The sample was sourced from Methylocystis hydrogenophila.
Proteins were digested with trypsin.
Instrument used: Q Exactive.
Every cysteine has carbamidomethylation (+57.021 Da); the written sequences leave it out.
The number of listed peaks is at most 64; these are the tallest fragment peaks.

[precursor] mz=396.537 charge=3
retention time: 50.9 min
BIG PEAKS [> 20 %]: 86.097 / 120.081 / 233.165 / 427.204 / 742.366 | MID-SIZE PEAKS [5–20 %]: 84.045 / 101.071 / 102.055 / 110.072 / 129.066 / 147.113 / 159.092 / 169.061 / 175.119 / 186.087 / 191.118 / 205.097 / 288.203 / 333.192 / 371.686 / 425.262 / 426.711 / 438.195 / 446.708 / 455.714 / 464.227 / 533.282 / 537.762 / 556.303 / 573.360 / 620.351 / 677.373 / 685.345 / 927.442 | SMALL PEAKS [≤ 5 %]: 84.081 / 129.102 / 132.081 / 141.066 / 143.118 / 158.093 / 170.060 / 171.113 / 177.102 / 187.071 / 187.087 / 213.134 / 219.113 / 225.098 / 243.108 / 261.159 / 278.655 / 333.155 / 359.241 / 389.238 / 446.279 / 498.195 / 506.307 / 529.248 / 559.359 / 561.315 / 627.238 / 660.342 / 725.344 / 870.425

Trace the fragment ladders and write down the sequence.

Converting the precursor at m/z 396.537 (3+) to neutral mass gives 1186.589 Da.

y series, reading in from the C-terminus, initial value water plus a proton (19.018):
y1 175.119: +156.101 = R
y2 288.203: +113.084 = L/I
y3 425.262: +137.059 = H
y4 556.303: +131.041 = M
y5 685.345: +129.042 = E
y6 742.366: +57.021 = G
y7 870.425: +128.059 = Q
y8 927.442: +57.017 = G
Subtracting the last y ion from MH+: 260.15 = a gap that could be F + L/I

These singly charged ions give only part of the sequence: {260.15}GQGEMHLR. Read L as L or I.

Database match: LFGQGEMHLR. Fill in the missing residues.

Gap 260.15 -> LF (260.152)
Its calculated mass is 1186.592 Da, and the precursor gives 1186.589.

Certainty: high
Ion assignments: immonium E-H2O 84.045; immonium L/I 86.097; immonium Q 101.071; immonium E 102.055; immonium H 110.072; immonium F 120.081; y1-NH3 158.093; internal GE-H2O 169.061; y1 175.119; internal FG-CO 177.102; internal GQ 186.087; internal GE 187.071; internal FG 205.097; y3²⁺ 213.134; a2 233.165; internal GQG 243.108; b2 261.159; y4²⁺ 278.655; y2 288.203; internal FGQ 333.155; y6²⁺ 371.686; y3 425.262; y7-H2O²⁺ 426.711; y7-NH3²⁺ 427.204; y8-NH3²⁺ 455.714; y8²⁺ 464.227; y9-NH3²⁺ 529.248; y9²⁺ 537.762; y4 556.303; y5 685.345; y6-NH3 725.344; y6 742.366; y7 870.425; y8 927.442